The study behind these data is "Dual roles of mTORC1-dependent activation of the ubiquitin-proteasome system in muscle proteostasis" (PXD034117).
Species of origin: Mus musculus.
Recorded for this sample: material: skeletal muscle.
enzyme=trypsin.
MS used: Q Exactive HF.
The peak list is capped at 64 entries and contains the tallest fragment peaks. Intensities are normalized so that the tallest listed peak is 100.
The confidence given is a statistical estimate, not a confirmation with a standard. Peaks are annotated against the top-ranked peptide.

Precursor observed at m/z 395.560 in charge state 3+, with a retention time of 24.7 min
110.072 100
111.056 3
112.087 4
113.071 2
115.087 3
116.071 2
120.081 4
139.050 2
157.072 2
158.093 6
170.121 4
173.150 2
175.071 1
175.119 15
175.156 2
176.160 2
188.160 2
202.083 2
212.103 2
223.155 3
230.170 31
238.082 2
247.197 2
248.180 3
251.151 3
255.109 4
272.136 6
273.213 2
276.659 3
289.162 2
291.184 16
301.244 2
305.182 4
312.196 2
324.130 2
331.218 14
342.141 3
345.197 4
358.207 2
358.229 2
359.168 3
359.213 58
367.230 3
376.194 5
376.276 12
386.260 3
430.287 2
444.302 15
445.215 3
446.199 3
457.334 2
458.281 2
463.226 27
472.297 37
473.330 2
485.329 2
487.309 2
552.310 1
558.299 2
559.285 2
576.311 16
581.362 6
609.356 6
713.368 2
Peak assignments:
Imm-H: 110.072
Imm-R-NH3: 112.087
y1-NH3: 158.093
int SS: 175.071
y1: 175.119
int SN: 202.083
int LH-CO: 223.155
cleaved tag: 230.170
int LH: 251.151
y2-NH3: 272.136
y2: 289.162
b3^2+: 305.182
a1: 331.218
y3-NH3: 359.168
b1: 359.213
y3: 376.194
a2: 444.302
y4-H2O: 445.215
y4-NH3: 446.199
y4: 463.226
b2: 472.297
y5-H2O: 558.299
y5-NH3: 559.285
y5: 576.311
a3: 581.362
b3: 609.356
y6: 713.368
ID: [TMT6plex]-ELHLSSNR
Est. probability: 99%
Mods: a TMT 6/10/11-plex tag on the N-terminus
Bond coverage: 7 of 7
Protein: Leucine-rich HEV glycoprotein (Lrg1, Q91XL1)
Order not shown by the fragments: none